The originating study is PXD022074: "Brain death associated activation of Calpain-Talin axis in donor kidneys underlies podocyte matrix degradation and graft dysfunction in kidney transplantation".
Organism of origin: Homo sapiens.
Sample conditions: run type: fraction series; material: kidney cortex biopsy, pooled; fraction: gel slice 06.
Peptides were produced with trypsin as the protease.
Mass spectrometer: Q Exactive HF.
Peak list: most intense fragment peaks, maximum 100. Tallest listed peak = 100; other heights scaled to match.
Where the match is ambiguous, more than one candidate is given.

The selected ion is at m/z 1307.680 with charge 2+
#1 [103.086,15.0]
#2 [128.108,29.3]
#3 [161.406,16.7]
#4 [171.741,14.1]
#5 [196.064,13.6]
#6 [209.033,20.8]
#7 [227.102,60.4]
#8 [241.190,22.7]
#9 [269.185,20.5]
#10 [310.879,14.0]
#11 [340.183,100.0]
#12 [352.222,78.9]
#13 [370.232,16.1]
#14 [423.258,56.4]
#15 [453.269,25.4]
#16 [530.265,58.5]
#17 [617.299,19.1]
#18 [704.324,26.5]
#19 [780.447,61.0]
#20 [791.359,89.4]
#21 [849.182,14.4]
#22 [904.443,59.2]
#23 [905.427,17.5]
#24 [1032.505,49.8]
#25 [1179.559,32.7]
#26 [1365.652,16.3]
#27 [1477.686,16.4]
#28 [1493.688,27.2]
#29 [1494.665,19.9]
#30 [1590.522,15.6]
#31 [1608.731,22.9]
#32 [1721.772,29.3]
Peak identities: 128.108 (a1), 227.102 (int. PE), 241.190 (a2), 269.185 (b2), 340.183 (int. PEL), 352.222 (b3-18), 370.232 (b3), 423.258 (b4-18), 453.269 (int. PELI), 530.265 (y5), 617.299 (y6), 704.324 (y7), 780.447 (b7), 791.359 (y8), 904.443 (y9), 1032.505 (y10), 1179.559 (y11), 1365.652 (y12), 1608.731 (y14)
Leading candidate: [Acetyl]-LLTAPELILDQWFQLSSSGPNSR
Estimated probability: 0.85
Modifications: acetylation on the N-terminus
Matched intensity: 78%
Bond coverage: 12 of 22
Precursor neutral mass: 2613.345 Da
Order taken from the database: L1-L2, A4-L7, D10-Q11, G19-R23